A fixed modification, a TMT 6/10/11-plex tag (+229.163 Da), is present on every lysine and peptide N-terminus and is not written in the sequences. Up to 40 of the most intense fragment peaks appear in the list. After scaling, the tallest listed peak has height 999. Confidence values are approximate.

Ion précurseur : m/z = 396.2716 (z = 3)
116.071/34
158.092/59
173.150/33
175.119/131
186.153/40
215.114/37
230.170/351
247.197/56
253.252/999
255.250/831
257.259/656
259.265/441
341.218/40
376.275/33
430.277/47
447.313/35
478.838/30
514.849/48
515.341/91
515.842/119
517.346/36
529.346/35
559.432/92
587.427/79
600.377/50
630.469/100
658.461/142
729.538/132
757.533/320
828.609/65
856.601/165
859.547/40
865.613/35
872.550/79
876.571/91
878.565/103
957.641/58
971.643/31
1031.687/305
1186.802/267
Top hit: KAVVVGR (99%)
Molecular formula: C48[13C]8H101N13[15N]2O12
Precursor error: -2.8 ppm
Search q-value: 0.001
Precursor neutral mass: 1185.793 Da
Matched peaks:
175.119,y1
430.277,y4
529.346,y5
600.377,y6
587.427,b1
658.461,b2
757.533,b3
856.601,b4
158.092,y1-NH3
215.114,y2-NH3
559.432,a1
630.469,a2
729.538,a3
828.609,a4
1186.802,precursor
230.170,cleaved tag

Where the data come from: The sample is from Lathyrus oleraceus subsp. oleraceus. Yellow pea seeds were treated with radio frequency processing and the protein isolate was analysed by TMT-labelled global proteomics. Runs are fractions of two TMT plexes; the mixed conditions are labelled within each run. The sample: material: seed protein isolate. The digest was prepared with trypsin. The experiment used Q Exactive as its mass spectrometer.